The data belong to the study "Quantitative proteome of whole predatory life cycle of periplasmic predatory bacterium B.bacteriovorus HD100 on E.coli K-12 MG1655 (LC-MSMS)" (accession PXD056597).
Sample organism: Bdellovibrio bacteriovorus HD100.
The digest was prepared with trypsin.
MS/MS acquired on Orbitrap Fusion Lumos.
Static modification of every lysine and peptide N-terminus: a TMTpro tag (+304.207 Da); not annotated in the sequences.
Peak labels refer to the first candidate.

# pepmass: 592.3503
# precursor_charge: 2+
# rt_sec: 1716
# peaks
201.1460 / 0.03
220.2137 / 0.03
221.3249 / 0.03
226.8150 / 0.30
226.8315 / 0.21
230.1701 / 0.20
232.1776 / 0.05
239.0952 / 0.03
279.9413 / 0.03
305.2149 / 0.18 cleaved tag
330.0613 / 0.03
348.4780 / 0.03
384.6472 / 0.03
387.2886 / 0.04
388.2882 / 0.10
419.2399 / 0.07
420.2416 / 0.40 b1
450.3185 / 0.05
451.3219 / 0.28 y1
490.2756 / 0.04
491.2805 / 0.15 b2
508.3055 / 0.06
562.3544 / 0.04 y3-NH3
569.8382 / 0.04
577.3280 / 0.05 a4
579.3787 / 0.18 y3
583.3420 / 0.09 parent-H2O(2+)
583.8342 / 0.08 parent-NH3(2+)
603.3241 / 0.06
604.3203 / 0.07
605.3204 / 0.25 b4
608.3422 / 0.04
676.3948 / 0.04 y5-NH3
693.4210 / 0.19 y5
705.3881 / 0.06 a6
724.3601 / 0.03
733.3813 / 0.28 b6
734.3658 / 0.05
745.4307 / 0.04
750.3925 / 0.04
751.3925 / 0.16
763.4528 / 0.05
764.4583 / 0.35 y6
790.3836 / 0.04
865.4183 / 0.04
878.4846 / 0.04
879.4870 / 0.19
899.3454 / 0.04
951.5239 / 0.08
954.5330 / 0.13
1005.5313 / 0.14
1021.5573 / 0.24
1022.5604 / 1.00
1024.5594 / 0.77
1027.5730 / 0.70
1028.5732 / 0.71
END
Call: DAGGAGK
Est. probability: 0.55
Other possibilities: DAGAGGK - 0.20
Neutral mass: 1182.686 Da